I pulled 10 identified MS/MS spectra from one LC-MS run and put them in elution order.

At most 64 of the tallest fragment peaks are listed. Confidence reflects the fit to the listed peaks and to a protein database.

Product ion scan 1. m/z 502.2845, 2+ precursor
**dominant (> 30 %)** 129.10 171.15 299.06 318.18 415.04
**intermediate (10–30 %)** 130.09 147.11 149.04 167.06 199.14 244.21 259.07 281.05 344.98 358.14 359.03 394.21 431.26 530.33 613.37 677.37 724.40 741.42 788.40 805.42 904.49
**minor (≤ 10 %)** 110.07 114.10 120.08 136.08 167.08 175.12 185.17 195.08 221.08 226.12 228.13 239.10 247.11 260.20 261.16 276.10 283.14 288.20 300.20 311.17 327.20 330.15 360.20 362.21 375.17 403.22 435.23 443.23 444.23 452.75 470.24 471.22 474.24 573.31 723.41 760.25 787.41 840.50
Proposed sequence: VVQM[Oxidation]VIGNK, near certain, 99%
Molecular formula: C43H78N12O13S | Calculated monoisotopic mass: 1002.5532 Da | Bond coverage: 8 of 8 | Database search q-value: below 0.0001 | Measured neutral mass: 1002.554 Da
Identified fragments: y1-H2O 129.10, y1-NH3 130.09, y1 147.11, a2 171.15, b2 199.14, internal-VQ 228.13, internal-M[Oxidation]V 247.11, y2 261.16, internal-QM[Oxidation] 276.10, y3 318.18, b3 327.20, internal-M[Oxidation]VI 360.20, internal-VQM[Oxidation] 375.17, y7(2+) 403.22, y4 431.26, y8-NH3(2+) 444.23, y8(2+) 452.75, b4 474.24, y5 530.33, b5 573.31, y6-CH4SO 613.37, y6 677.37, y7-CH4SO 741.42, y7-NH3 788.40, y7 805.42, y8-CH4SO 840.50, y8 904.49

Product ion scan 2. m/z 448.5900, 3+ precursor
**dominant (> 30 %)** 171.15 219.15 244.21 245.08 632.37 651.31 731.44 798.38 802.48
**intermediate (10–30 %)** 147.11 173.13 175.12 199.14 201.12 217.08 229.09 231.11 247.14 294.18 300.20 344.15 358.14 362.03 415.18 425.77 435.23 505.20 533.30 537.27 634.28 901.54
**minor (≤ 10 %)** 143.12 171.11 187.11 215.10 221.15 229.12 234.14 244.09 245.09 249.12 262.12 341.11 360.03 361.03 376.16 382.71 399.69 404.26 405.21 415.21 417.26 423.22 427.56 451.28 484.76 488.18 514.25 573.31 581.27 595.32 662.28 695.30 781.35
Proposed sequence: VVDEVAVVETKR, near certain, 99%
Molecular formula: C58H102N16O20 | Calculated monoisotopic mass: 1342.7456 Da | Bond coverage: 8 of 11 | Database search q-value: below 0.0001 | Measured neutral mass: 1342.748 Da
Identified fragments: a2 171.15, y1 175.12, b2 199.14, internal-VDE 344.15, y3 404.26, internal-DEVA 415.18, y8(2+) 451.28, y4 533.30, y10(2+) 573.31, y5 632.37, y6 731.44, y7 802.48, y8 901.54
Probably co-isolated: VFNNEFK (2+, m/z 449.23): y1 147.11, b2 247.14, y2 294.18, y3 423.22, y4 537.27, y5 651.31, y6 798.38

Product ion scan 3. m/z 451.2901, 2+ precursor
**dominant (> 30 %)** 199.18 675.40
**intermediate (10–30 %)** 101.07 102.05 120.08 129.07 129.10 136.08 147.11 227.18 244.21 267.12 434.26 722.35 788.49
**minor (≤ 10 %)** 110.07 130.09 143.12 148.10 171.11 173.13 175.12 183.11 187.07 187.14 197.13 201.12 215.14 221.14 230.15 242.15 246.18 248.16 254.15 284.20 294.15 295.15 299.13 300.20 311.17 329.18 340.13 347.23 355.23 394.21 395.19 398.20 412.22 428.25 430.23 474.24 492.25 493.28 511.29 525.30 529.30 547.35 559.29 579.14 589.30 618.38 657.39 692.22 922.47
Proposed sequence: IIGALSTVK, near certain, 99%
Molecular formula: C41H76N10O12 | Calculated monoisotopic mass: 900.5644 Da | Bond coverage: 8 of 8 | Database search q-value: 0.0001 | Measured neutral mass: 900.566 Da
Identified fragments: internal-GA-CO 101.07, internal-GA 129.07, y1-H2O 129.10, y1-NH3 130.09, internal-IG-CO 143.12, y1 147.11, internal-IG 171.11, internal-LS-CO 173.13, internal-LS-H2O 183.11, a2 199.18, internal-LS 201.12, b2 227.18, internal-IGA 242.15, y2 246.18, b3 284.20, internal-GALS 329.18, y3 347.23, b4 355.23, y4 434.26, y5 547.35, y6 618.38, y7-H2O 657.39, y7 675.40, y8 788.49

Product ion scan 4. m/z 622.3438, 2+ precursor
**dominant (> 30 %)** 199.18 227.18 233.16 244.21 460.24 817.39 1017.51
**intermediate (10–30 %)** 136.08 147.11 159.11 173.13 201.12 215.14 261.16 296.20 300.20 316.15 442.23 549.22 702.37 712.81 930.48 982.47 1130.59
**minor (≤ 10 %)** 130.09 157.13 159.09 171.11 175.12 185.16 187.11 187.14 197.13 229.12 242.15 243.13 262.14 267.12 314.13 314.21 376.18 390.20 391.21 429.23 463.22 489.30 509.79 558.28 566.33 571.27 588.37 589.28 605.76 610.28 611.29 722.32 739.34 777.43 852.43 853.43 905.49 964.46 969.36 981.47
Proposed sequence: ILSIDLEPTDK, near certain, 99%
Molecular formula: C55H94N12O20 | Calculated monoisotopic mass: 1242.6707 Da | Bond coverage: 9 of 10 | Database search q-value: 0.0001 | Measured neutral mass: 1242.673 Da
Identified fragments: y1-NH3 130.09, y1 147.11, internal-LS-CO 173.13, a2 199.18, internal-LS 201.12, internal-LE-CO 215.14, b2 227.18, internal-ID 229.12, internal-LE 243.13, y2 262.14, b3-H2O 296.20, internal-PTD 314.13, b3 314.21, internal-SID 316.15, internal-LSID 429.23, y4-H2O 442.23, y4 460.24, y5-H2O 571.27, y5 589.28, y6 702.37, y7 817.39, y8 930.48, y9 1017.51, y10 1130.59

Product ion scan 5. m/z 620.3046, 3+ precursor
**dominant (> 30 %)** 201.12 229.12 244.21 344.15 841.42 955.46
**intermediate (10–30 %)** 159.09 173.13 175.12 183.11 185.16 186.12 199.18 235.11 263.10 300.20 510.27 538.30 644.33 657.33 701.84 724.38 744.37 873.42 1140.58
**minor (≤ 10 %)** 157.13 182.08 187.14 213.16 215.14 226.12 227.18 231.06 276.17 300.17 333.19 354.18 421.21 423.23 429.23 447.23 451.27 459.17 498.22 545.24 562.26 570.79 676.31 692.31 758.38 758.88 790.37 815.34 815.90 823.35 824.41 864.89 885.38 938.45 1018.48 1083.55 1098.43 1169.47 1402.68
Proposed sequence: IDDIDFGKNPSFSFTR, near certain, 99%
Molecular formula: C84H123N21O27 | Calculated monoisotopic mass: 1857.8897 Da | Bond coverage: 15 of 15 | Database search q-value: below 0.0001 | Measured neutral mass: 1857.892 Da
Identified fragments: y1 175.12, internal-GK 186.12, a2 201.12, b2 229.12, internal-DD 231.06, internal-SF 235.11, internal-DF 263.10, y2 276.17, internal-FGK 333.19, b3 344.15, y7(2+) 421.21, y3 423.23, internal-FGKN 447.23, internal-DDID 459.17, y4 510.27, y10(2+) 570.79, y11(2+) 644.33, y5 657.33, y12(2+) 701.84, y6 744.37, y13(2+) 758.38, y13(2+) M+1 758.88, y14(2+) 815.90, y7 841.42, y15-NH3(2+) 864.89, y15(2+) 873.42, y8 955.46, b9 1018.48, y9 1083.55, y10 1140.58, y12 1402.68

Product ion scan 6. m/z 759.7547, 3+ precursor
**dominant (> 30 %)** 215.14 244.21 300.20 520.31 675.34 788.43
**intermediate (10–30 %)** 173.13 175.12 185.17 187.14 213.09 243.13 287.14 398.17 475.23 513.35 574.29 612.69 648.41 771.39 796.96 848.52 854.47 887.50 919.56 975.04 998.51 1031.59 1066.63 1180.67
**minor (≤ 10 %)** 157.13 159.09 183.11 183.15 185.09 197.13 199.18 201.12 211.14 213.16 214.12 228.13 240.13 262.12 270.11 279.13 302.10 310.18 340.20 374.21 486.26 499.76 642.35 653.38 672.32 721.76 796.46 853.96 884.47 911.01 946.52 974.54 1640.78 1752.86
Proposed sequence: IEKDGEVLNVNFASIKPLYK, near certain, 99%
Molecular formula: C105H169N25O31 | Calculated monoisotopic mass: 2276.2416 Da | Bond coverage: 13 of 19 | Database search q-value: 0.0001 | Measured neutral mass: 2276.242 Da
Identified fragments: a2 215.14, b2 243.13, internal-DGE 302.10, y2 310.18, internal-PLY 374.21, b4 486.26, b9(2+) 499.76, y4 520.31, y5 648.41, b6 672.32, b7 771.39, y7 848.52, b8 884.47, y16-H2O(2+) 887.50, y8 919.56, b9 998.51, y9 1066.63, y10 1180.67

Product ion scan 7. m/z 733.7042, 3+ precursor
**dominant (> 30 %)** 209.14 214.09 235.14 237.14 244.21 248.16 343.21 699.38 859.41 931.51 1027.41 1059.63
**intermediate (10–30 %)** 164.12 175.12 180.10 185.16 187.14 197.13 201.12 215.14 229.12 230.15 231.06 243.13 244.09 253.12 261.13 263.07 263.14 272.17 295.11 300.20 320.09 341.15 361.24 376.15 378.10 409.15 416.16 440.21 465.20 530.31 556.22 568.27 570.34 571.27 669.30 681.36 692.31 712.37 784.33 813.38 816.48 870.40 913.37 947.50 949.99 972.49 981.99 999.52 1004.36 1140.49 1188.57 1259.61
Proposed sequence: HVGDM[Oxidation]IDENIKDLENVITK, near certain, 99%
Molecular formula: C93H155N25O34S | Calculated monoisotopic mass: 2198.0889 Da | Bond coverage: 13 of 18 | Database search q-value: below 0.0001 | Measured neutral mass: 2198.091 Da
Identified fragments: internal-IT-CO 187.14, internal-IT-H2O 197.13, internal-ID-CO 201.12, a2 209.14, internal-IT 215.14, internal-ID 229.12, y2-H2O 230.15, b2 237.14, internal-LE 243.13, internal-EN 244.09, y2 248.16, internal-M[Oxidation]I 261.13, internal-DM[Oxidation] 263.07, internal-GDM[Oxidation] 320.09, y3 361.24, internal-DM[Oxidation]I 376.15, y9(2+) 530.31, b5 556.22, b6 669.30, b12(2+) 692.31, precursor-CH4SO(3+) 712.37, b7 784.33, b14(2+) 813.38, y7 816.48, b15(2+) 870.40, b8 913.37, y8 931.51, y17-CH4SO(2+) 949.99, y17(2+) 981.99, b9 1027.41, b10 1140.49
Probably co-isolated: YVPENVQIAESIC[Carbamidomethyl]EQVAPR (3+, m/z 734.70): y1 175.12, b2 263.14, y2 272.17, y3 343.21, y5 570.34, y6 699.38, y7 859.41, y8 972.49, y10 1188.57, y11 1259.61

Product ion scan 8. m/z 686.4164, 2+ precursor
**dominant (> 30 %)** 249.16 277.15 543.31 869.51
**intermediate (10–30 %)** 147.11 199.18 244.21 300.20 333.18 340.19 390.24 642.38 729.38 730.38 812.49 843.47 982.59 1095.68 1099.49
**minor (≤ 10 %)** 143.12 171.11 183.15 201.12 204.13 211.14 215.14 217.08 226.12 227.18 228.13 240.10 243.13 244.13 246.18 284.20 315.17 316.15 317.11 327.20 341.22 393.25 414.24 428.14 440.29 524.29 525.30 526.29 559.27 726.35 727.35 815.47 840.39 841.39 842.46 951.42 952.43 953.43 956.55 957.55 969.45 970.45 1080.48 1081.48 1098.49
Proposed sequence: IYIIGGLVPIEGK, near certain, 99%
Molecular formula: C66H110N14O17 | Calculated monoisotopic mass: 1370.8173 Da | Bond coverage: 9 of 12 | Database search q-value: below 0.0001 | Measured neutral mass: 1370.818 Da
Identified fragments: internal-IG-CO 143.12, y1 147.11, internal-IG 171.11, internal-PI-CO 183.15, internal-II-CO 199.18, y2 204.13, internal-PI 211.14, internal-IE-CO 215.14, internal-II 227.18, internal-IGG 228.13, internal-IE 243.13, a2 249.16, b2 277.15, internal-IIG 284.20, y3-H2O 315.17, y3-NH3 316.15, internal-GGLV 327.20, y3 333.18, internal-PIE 340.19, internal-IIGG 341.22, b3 390.24, y5-H2O 525.30, y5-NH3 526.29, y5 543.31, y6 642.38, y8 812.49, y9 869.51, y10 982.59, y11 1095.68

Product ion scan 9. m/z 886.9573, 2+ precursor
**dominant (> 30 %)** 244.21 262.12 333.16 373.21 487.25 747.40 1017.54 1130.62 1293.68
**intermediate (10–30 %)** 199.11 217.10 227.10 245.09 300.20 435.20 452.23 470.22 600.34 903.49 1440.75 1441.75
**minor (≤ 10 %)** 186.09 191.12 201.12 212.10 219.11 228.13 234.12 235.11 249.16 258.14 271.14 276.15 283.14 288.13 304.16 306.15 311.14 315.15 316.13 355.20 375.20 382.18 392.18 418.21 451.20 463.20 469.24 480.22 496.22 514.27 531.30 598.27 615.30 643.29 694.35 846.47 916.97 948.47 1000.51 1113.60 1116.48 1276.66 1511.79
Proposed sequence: FNAFYLNGVFINPEK, near certain, 99%
Molecular formula: C86H121N19O22 | Calculated monoisotopic mass: 1771.8934 Da | Bond coverage: 12 of 14 | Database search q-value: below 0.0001 | Measured neutral mass: 1771.900 Da
Identified fragments: internal-NA 186.09, internal-AF-CO 191.12, internal-PE-CO 199.11, internal-NP 212.10, internal-AF 219.11, internal-PE 227.10, internal-LN 228.13, a2 234.12, b2-NH3 245.09, y2-H2O 258.14, b2 262.12, internal-NGV 271.14, y2 276.15, internal-FY-CO 283.14, internal-GVF 304.16, internal-FY 311.14, b3-H2O 315.15, b3-NH3 316.13, b3 333.16, y3-H2O 355.20, y3 373.21, internal-FIN 375.20, internal-AFY 382.18, internal-NGVF 418.21, a4 452.23, b4-NH3 463.20, y4-H2O 469.24, y4-NH3 470.22, b4 480.22, y4 487.25, internal-NAFY 496.22, y5 600.34, a5 615.30, b5 643.29, y6 747.40, y7 846.47, y8 903.49, y9-NH3 1000.51, y9 1017.54, y10-NH3 1113.60, y10 1130.62, y11-NH3 1276.66, y11 1293.68, y12 1440.75, y12 M+1 1441.75, y13 1511.79

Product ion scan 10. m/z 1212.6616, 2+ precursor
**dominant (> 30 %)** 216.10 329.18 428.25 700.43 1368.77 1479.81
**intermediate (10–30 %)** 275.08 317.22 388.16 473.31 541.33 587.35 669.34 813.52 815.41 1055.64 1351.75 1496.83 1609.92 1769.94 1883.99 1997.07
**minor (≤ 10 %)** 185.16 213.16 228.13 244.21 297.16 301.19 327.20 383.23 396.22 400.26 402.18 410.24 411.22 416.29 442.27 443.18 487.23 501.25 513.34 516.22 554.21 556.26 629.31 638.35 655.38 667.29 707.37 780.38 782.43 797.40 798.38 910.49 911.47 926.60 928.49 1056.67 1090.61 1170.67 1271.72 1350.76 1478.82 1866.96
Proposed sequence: TNIVINC[Carbamidomethyl]IQPTDELILNGVGIK, near certain, 99%
Molecular formula: C106H182N28O34S | Calculated monoisotopic mass: 2423.3094 Da | Bond coverage: 18 of 21 | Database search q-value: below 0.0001 | Measured neutral mass: 2423.309 Da
Identified fragments: internal-IV-CO 185.16, internal-IV 213.16, b2 216.10, internal-NI 228.13, internal-NC[Carbamidomethyl] 275.08, a3 301.19, y3 317.22, internal-NIV 327.20, b3 329.18, internal-INC[Carbamidomethyl] 388.16, a4 400.26, internal-C[Carbamidomethyl]IQ 402.18, b4-H2O 410.24, b4-NH3 411.22, y4 416.29, b4 428.25, internal-PTDE 443.18, y5 473.31, internal-VINC[Carbamidomethyl] 487.23, internal-INC[Carbamidomethyl]I 501.25, a5 513.34, internal-NC[Carbamidomethyl]IQ 516.22, b5 541.33, internal-PTDEL 556.26, y6 587.35, b6-NH3 638.35, b6 655.38, internal-PTDELI 669.34, y7 700.43, b7-H2O 797.40, b7-NH3 798.38, y8 813.52, b7 815.41, b8-H2O 910.49, b8-NH3 911.47, y9 926.60, b8 928.49, y10 1055.64, y11 1170.67, y12 1271.72, y13-H2O 1350.76, y13-NH3 1351.75, y13 1368.77, y14-H2O 1478.82, y14-NH3 1479.81, y14 1496.83, y15 1609.92, y16 1769.94, y17-NH3 1866.96, y17 1883.99, y18 1997.07

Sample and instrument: Species sampled: Entamoeba histolytica HM-1:IMSS. DSP crosslinking, anti-HA agarose immunoprecipitation, HA-peptide elution; SP3 cleanup, reduction/alkylation, on-bead trypsin digestion; nanoLC C18 reverse-phase, Orbitrap Fusion Lumos DDA with HCD; Mascot/Scaffold search. Proteolysis was carried out with trypsin. Data were collected on Orbitrap Fusion Lumos.